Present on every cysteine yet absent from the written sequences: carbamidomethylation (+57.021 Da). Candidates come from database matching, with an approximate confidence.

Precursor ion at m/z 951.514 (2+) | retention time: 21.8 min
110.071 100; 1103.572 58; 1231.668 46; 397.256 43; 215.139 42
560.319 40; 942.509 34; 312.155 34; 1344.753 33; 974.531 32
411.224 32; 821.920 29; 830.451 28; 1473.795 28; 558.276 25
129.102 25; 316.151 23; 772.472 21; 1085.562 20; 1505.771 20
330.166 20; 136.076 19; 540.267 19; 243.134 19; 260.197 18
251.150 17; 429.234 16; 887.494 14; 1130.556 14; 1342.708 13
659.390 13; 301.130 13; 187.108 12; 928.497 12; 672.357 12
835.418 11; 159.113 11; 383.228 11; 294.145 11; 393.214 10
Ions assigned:
110.071,Imm-H
129.102,y1-H2O
136.076,Imm-Y
159.113,int(SV-CO)
187.108,int(SV)
215.139,a2
243.134,b2
251.150,int(HI)
260.197,y2
301.130,int(YH)
312.155,b3-H2O
316.151,int(SVE)
330.166,b3
397.256,y3
411.224,b4-H2O
429.234,b4
540.267,b5-H2O
558.276,b5
560.319,y4
659.390,y5
772.472,y6
821.920,b14++
830.451,y14++
887.494,y7
928.497,b8
942.509,precursor-H2O++
974.531,y8
1085.562,y9-H2O
1103.572,y9
1130.556,b10
1231.668,y10
1342.708,b12
1344.753,y11
1473.795,y12
1505.771,b13
Best candidate: EISVELKESDLVYHIK, probability 0.99
PTMs: none
Intensity explained: 95%
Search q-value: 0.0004
Protein: NEDD8-like protein RUB1 (RUB1, Q03919)
Protein positions: 12-27
Organism: Saccharomyces cerevisiae
Neutral mass: 1901.013 Da
Order not shown by the fragments: E1-I2, I15-K16

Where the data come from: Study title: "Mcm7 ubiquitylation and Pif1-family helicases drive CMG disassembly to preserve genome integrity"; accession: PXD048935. Organism of origin: Saccharomyces cerevisiae. The study asks which proteins partner with the F-box protein Dia2 of the SCF-Dia2 ubiquitin ligase in budding yeast, and which partners depend on the Dia2 TPR domain. Protein A-tagged Dia2 or Dia2∆TPR was immunoprecipitated from S-phase cell extracts. Controls were TAP tag alone and TAP-tagged Sld5 of the CMG helicase. Sample details: strain: W303 background; material: cell extract immunoprecipitate; time: mid S-phase; extract: IgG immunoprecipitation, gel lane cut into 40 slices. Digestion: trypsin. MS used: Orbitrap Exploris 480.